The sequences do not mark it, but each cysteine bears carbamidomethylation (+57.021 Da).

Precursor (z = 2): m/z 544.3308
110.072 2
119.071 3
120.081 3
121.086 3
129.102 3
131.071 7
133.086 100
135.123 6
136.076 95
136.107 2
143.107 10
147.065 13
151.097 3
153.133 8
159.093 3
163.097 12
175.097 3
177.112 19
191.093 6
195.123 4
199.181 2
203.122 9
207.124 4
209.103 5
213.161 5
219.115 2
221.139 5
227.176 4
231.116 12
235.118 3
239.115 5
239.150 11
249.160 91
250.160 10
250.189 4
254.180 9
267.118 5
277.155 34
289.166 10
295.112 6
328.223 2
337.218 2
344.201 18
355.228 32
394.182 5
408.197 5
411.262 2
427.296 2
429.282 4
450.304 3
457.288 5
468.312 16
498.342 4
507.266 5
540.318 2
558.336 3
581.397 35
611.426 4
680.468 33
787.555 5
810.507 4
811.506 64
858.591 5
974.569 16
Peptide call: LYMVLITTK[Label:13C(6)] (very strong)
Modified residues: a heavy SILAC label on K9 | Bonds covered: 8 of 8 | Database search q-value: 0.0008 | Organism: Mus musculus | Order taken from the database: none
Peak labels:
135.123	y1-H2O
136.076	immonium Y
136.107	y1-NH3
153.133	y1
199.181	int(LI-CO)
203.122	int(MV-CO)
213.161	int(VL)
227.176	int(LI)
231.116	int(MV)
249.160	a2
254.180	y2
267.118	int(YM-CO)
277.155	b2
295.112	int(YM)
328.223	int(LIT)
337.218	y3-H2O
344.201	int(MVL)
355.228	y3
394.182	int(YMV)
408.197	b3
450.304	y4-H2O
457.288	int(MVLI)
468.312	y4
507.266	b4
581.397	y5
680.468	y6
811.506	y7
974.569	y8

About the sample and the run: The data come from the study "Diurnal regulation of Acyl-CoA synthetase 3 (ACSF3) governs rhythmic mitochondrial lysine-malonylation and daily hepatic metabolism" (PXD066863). The sample derives from Mus musculus. Experimental condition: material: liver; genotype: Acsf3 knockdown (sh-Acsf3); time: 21 hour; extract: anti-malonyl-lysine antibody enrichment; spike-in: heavy SILAC liver reference mix. Digestion was done with trypsin. Instrument and fragmentation method: Orbitrap Exploris 480, HCD.